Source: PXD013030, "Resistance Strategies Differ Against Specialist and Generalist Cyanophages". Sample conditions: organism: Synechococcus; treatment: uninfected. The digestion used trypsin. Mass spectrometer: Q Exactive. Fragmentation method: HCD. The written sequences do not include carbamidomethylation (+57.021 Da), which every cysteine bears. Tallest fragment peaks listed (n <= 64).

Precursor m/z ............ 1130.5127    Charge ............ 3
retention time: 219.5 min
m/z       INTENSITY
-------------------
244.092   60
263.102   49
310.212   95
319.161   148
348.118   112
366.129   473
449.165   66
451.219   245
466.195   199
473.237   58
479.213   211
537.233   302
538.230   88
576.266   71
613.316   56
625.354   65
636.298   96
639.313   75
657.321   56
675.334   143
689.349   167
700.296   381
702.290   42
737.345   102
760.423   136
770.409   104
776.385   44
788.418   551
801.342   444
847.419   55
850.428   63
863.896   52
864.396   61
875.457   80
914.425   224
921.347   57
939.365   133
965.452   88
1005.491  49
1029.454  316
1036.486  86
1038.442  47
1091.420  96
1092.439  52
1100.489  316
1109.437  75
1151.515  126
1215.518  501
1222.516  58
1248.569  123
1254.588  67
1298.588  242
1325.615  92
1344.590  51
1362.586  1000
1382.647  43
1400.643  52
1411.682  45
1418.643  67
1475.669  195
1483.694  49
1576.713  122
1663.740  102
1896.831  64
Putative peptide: YSDLPLVSTDYAGTNESTIFDADLTYAM[+15.9949]GDK
Estimated confidence: high
Other contenders: nothing close
Precursor error: -0.5 ppm; Share of listed intensity explained: 83%
Ions assigned:
y3 +GDK	319.161
y4 +M[+15.9949]	466.195
y5 +A	537.233
y6 +Y	700.296
y7 +T	801.342
y8 +L	914.425
y9 +D	1029.454
y10 +A	1100.489
y11 +D	1215.518
y12 +F	1362.586
y13 +I	1475.669
y14 +T	1576.713
y15 +S	1663.740
b3 +YSD	366.129
b4 +L	479.213
b5 +P	576.266
b6 +L	689.349
b7 +V	788.418
b8 +S	875.457
b11 +TDY	1254.588
b12 +A	1325.615
b13 +G	1382.647
b14 +T	1483.694
y4-NH3	449.165
y5-CH4SO	473.237
y6-CH4SO	636.298
y7-CH4SO	737.345
y8-CH4SO	850.428
y9-CH4SO	965.452
y10-CH4SO	1036.486
y11-CH4SO	1151.515
y12-CH4SO	1298.588
b3-H2O	348.118
b7-H2O	770.409
b18-H2O	1896.831
a4	451.219
a7	760.423
int(NE)	244.092
int(FD)	263.102
int(PLV)	310.212
int(PLVSTD)	613.316